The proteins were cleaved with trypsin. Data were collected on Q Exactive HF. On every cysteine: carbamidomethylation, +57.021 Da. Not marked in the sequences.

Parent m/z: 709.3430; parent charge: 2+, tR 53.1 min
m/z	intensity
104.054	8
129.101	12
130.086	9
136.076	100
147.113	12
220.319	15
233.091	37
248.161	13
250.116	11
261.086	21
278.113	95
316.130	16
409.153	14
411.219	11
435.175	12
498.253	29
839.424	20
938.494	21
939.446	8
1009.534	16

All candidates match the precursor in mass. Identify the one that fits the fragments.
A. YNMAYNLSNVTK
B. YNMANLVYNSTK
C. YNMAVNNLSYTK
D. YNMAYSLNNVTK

Final answer: C, YNMAVNNLSYTK. Matched b and y ions stand at 6 for A, 6 for B, 9 for C and 6 for D.

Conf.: confident
Assigned peaks:
y1	147.113
y2	248.161
y3	411.219
y4	498.253
y7	839.424
y8	938.494
y9	1009.534
b2	278.113
b3	409.153
y1-H2O	129.101
y1-NH3	130.086
b2-NH3	261.086
a2	250.116
Imm-M	104.054
Imm-Y	136.076